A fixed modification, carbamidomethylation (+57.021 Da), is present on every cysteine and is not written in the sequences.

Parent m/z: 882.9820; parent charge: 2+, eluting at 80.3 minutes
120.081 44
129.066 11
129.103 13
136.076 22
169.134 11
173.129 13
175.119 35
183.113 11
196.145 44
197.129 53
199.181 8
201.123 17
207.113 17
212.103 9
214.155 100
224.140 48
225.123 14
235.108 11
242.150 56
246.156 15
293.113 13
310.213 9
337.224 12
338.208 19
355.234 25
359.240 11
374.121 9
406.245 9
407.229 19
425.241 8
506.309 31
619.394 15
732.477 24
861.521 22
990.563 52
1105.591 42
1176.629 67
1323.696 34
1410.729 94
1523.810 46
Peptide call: QLISFADEELIFIAR 0.99
Mods: none
Molecular formula: C82H129N19O24
Theoretical neutral mass: 1763.9458 Da
Mass error: +2.1 ppm
Bonds covered: 13 of 14
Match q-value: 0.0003
Source protein: N-acetyltransferase domain-containing protein (TDE_1481, Q73MM7)
Location: 247-261
Precursor neutral mass: 1763.949 Da
Order not shown by the fragments: Q1-L2
Assignments: 214.155 -> a2, 1410.729 -> y12, 1176.629 -> y10, 242.150 -> b2, 990.563 -> y8, 224.140 -> b2-H2O, 1523.810 -> y13, 120.081 -> F immonium, 1105.591 -> y9, 175.119 -> y1, 1323.696 -> y11, 506.309 -> y4, 355.234 -> b3, 732.477 -> y6, 861.521 -> y7, 338.208 -> b3-NH3, 201.123 -> internal-IS, 207.113 -> internal-SF-CO, 619.394 -> y5, 246.156 -> y2, 225.123 -> b2-NH3, 173.129 -> internal-IS-CO, 337.224 -> b3-H2O, 235.108 -> internal-SF, 183.113 -> internal-IS-H2O, 359.240 -> y3, 374.121 -> internal-DEE, 425.241 -> b4-NH3

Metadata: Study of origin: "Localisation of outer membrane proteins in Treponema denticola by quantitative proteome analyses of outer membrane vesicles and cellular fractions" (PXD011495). In terms of species, the sample is from Treponema denticola ATCC 35405. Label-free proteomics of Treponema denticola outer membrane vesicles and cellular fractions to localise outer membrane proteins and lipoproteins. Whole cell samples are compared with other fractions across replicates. Peptides were produced with trypsin as the protease. The peptide ions were fragmented by HCD; the mass spectrometer was Q Exactive.